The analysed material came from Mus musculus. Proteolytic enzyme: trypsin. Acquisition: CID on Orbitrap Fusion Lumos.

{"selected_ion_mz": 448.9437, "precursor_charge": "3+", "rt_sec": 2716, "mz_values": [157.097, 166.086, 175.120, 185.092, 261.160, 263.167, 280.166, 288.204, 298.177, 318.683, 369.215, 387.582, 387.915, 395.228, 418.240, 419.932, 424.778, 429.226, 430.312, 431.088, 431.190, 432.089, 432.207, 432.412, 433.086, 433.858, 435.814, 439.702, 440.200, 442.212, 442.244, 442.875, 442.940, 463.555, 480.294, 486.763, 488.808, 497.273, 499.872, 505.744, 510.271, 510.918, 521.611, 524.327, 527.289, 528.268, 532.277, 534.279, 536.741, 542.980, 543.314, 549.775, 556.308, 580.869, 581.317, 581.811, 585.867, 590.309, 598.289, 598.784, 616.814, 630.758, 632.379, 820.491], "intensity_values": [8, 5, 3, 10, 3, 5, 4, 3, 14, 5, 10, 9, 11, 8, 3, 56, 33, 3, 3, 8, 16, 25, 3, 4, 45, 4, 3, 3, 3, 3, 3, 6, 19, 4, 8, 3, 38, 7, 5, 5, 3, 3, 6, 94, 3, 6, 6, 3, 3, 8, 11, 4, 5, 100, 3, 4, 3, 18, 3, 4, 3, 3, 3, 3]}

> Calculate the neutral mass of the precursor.
That works out to 1343.809 Da: (m/z − 1.00728) × 3.

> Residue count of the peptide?
Residue count: 12.

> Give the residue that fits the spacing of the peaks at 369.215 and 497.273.
The match is glutamine (Q): gap 128.058, residue mass 128.059.

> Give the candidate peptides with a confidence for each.
  SPLAQPILPPRR, 99%

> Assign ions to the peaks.
y1	175.12
y4++	263.17
y7++	424.78
y8++	488.81
y9++	524.33
y10++	580.87
y10+++	387.58
y11+++	419.93
b2	185.09
b3	298.18
b4	369.22
b5	497.27
b8	820.49
y8-NH3++	480.29
b3-H2O	280.17
a2	157.10
precursor-H2O+++	442.94
y10+++ 13C	387.92